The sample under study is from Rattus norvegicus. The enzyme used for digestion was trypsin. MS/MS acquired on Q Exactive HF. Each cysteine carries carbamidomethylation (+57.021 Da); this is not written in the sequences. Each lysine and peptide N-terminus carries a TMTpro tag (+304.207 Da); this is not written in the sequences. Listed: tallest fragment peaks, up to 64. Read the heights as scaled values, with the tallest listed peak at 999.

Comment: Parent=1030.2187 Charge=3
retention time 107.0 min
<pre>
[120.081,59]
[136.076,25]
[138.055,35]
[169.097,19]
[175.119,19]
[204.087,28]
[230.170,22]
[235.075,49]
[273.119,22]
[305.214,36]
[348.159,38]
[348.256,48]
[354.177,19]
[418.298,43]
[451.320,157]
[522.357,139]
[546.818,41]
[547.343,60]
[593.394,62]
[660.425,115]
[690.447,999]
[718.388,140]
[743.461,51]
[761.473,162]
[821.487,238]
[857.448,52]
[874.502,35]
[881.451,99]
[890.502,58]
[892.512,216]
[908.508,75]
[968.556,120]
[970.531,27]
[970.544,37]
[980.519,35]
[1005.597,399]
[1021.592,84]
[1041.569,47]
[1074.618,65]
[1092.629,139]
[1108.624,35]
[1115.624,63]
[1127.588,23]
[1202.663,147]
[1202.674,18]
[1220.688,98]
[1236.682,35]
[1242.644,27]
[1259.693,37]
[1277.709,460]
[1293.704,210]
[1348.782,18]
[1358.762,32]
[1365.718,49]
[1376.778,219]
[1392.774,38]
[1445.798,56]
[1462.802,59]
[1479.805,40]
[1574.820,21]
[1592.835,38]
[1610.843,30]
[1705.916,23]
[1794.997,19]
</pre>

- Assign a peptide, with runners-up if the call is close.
    LEITMLSQGVSM[+15.9949]LYSFFMPAAK [99%]

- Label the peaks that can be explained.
  690.447 y4
1277.709 b9
1005.597 b6
821.487 y5
1376.778 b10
892.512 b5
761.473 b4
451.320 y1
1202.663 y8
522.357 y2
1092.629 b7
968.556 y6
660.425 b3
1220.688 b8
1074.618 b7-H2O
1115.624 y7
593.394 y3
547.343 b2
120.081 immonium F
1445.798 b11-H2O
743.461 b4-H2O
235.075 int. SM[+15.9949]
1365.718 y9
418.298 b1
1592.835 b12-H2O
348.159 int. SM[+15.9949]L
1259.693 b9-H2O
305.214 intact tag
874.502 b5-H2O
1358.762 b10-H2O
1610.843 b12
136.076 immonium Y
1705.916 b13-H2O
273.119 int. SQG
169.097 int. PA
1348.782 a10
1202.674 b8-H2O

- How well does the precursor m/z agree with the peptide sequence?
  The calculated m/z equals 1030.2187; accordingly, the error equals 0.0 ppm.